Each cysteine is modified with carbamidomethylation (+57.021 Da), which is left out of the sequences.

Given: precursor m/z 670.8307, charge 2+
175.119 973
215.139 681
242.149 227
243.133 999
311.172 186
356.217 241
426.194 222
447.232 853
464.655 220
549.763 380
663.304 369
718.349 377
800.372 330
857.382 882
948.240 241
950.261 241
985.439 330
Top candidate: LEIQGHTDSQGR
Confidence in the match: 0.99
Modifications: none
Molecular formula: C54H89N19O21
Intensity explained: 81%
Residues whose order the peaks leave open: L1-E2, T7-D8, S9-G11
Labelled peaks: 175.119 (y1) | 215.139 (a2) | 242.149 (internal-IQ) | 243.133 (b2) | 356.217 (b3) | 447.232 (y4) | 549.763 (y10++) | 663.304 (y6) | 800.372 (y7) | 857.382 (y8) | 985.439 (y9)

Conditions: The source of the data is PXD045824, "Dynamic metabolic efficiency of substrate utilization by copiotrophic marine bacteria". Organisms in this study: Alteromonas macleodii and Ruegeria pomeroyi DSS-3. Sample details: strain: DSS-3; material: cells; medium: acetate. The enzyme used for digestion was trypsin. Spectra from Orbitrap Fusion.